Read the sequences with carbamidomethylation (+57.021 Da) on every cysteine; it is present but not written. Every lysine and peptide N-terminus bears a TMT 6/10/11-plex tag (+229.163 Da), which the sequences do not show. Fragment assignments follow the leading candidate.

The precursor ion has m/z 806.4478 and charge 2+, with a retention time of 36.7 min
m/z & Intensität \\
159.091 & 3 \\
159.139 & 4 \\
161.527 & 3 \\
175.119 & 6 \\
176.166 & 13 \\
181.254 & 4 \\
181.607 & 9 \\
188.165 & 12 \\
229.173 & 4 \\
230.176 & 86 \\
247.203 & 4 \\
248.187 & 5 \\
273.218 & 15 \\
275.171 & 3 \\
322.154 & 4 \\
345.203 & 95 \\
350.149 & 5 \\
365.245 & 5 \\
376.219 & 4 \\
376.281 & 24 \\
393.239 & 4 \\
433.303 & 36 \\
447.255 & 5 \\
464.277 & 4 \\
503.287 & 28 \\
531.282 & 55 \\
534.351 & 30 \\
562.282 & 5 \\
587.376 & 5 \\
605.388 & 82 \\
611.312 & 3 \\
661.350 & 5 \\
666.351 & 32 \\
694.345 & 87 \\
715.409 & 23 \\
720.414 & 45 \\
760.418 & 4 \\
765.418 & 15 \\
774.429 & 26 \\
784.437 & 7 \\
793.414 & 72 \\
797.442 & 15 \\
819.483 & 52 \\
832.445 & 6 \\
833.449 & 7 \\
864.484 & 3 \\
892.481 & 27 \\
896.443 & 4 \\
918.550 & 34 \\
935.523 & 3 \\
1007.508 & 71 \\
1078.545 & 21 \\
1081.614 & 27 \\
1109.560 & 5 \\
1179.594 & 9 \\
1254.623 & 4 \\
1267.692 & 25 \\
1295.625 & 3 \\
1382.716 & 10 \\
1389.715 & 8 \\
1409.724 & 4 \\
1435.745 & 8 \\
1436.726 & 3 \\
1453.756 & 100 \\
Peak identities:
y1 +K	376.28
y2 +G	433.30
y3 +T	534.35
y4 +A	605.39
y5 +D	720.41
y6 +V	819.48
y7 +V	918.55
y8 +Y	1081.61
y9 +W	1267.69
b1 +D	345.20
b2 +W	531.28
b3 +Y	694.35
b4 +V	793.41
b5 +V	892.48
b6 +D	1007.51
b7 +A	1078.55
b8 +T	1179.59
y4-H2O	587.38
a2	503.29
a3	666.35
a4	765.42
a5	864.48
p-H2O^2+	797.44
imm W	159.09
Candidates, best first:
1. DWYVVDATGK (99%)
Modifications: only the fixed ones
Molecular formula: C69[13C]8H116N14[15N]2O21
Bonds covered: 9 of 9
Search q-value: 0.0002
Source protein: Large ribosomal subunit protein uL13 (rplM, P0AA12)
Residues: 14-23
Neutral mass: 1610.881 Da
Residues the ladder does not order: none

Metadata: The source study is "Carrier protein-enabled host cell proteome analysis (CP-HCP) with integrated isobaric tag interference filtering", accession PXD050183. The sample originates from Escherichia coli. Experimental condition: strain: DH5-alpha; material: cell lysate digest; medium: LB broth. Digestion protease: trypsin. Instrument: Orbitrap Fusion, HCD.